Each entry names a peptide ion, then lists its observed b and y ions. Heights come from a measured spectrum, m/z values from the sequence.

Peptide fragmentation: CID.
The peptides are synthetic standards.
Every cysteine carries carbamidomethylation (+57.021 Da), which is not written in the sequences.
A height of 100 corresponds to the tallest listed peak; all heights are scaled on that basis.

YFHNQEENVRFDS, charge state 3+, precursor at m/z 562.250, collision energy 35
MZ:221.077 intensity:3 ion:y2
MZ:311.139 intensity:2 ion:b2
MZ:312.161 intensity:2 ion:y5^2
MZ:345.653 intensity:5 ion:b5^2
MZ:368.145 intensity:6 ion:y3
MZ:369.182 intensity:6 ion:y6^2
MZ:410.175 intensity:25 ion:b6^2
MZ:433.704 intensity:3 ion:y7^2
MZ:448.198 intensity:9 ion:b3
MZ:474.696 intensity:37 ion:b7^2
MZ:498.225 intensity:6 ion:y8^2
MZ:524.246 intensity:57 ion:y4
MZ:531.717 intensity:22 ion:b8^2
MZ:581.252 intensity:11 ion:b9^2
MZ:619.276 intensity:4 ion:y10^2
MZ:623.315 intensity:25 ion:y5
MZ:659.302 intensity:29 ion:b10^2
MZ:687.805 intensity:12 ion:y11^2
MZ:690.299 intensity:14 ion:b5
MZ:732.836 intensity:25 ion:b11^2
MZ:737.358 intensity:56 ion:y6
MZ:761.339 intensity:11 ion:y12^2
MZ:790.350 intensity:100 ion:b12^2
MZ:819.342 intensity:15 ion:b6
MZ:866.400 intensity:18 ion:y7
MZ:948.385 intensity:9 ion:b7
MZ:995.443 intensity:3 ion:y8
MZ:1062.427 intensity:5 ion:b8

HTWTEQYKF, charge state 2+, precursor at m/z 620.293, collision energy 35
MZ:239.114 intensity:31 ion:b2
MZ:294.181 intensity:25 ion:y2
MZ:457.245 intensity:12 ion:y3
MZ:537.754 intensity:25 ion:b8^2
MZ:585.303 intensity:19 ion:y4
MZ:655.283 intensity:19 ion:b5
MZ:783.342 intensity:44 ion:b6
MZ:815.393 intensity:19 ion:y6
MZ:946.405 intensity:100 ion:b7
MZ:1001.473 intensity:81 ion:y7
MZ:1074.500 intensity:12 ion:b8
MZ:1102.520 intensity:38 ion:y8

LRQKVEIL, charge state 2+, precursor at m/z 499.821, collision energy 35
MZ:245.186 intensity:7 ion:y2
MZ:263.677 intensity:1 ion:b4^2
MZ:270.192 intensity:5 ion:b2
MZ:313.211 intensity:5 ion:b5^2
MZ:377.732 intensity:14 ion:b6^2
MZ:398.251 intensity:5 ion:b3
MZ:434.274 intensity:100 ion:b7^2
MZ:443.279 intensity:25 ion:y7^2
MZ:473.297 intensity:1 ion:y4
MZ:526.346 intensity:9 ion:b4
MZ:625.414 intensity:13 ion:b5
MZ:729.451 intensity:1 ion:y6
MZ:754.457 intensity:21 ion:b6
MZ:867.541 intensity:3 ion:b7

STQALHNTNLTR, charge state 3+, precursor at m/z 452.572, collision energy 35
MZ:189.087 intensity:10 ion:b2
MZ:276.167 intensity:4 ion:y2
MZ:302.674 intensity:1 ion:y5^2
MZ:388.183 intensity:3 ion:b4
MZ:389.251 intensity:7 ion:y3
MZ:427.212 intensity:11 ion:b8^2
MZ:484.767 intensity:19 ion:y8^2
MZ:501.267 intensity:1 ion:b5
MZ:503.294 intensity:8 ion:y4
MZ:520.286 intensity:40 ion:y9^2
MZ:540.775 intensity:1 ion:b10^2
MZ:584.315 intensity:100 ion:y10^2
MZ:604.341 intensity:4 ion:y5
MZ:634.839 intensity:2 ion:y11^2
MZ:718.384 intensity:4 ion:y6

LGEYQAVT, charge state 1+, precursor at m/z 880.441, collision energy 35
MZ:418.230 intensity:2 ion:y4
MZ:463.219 intensity:3 ion:b4
MZ:581.293 intensity:7 ion:y5
MZ:591.277 intensity:7 ion:b5
MZ:662.314 intensity:18 ion:b6
MZ:761.383 intensity:100 ion:b7
MZ:767.357 intensity:1 ion:y7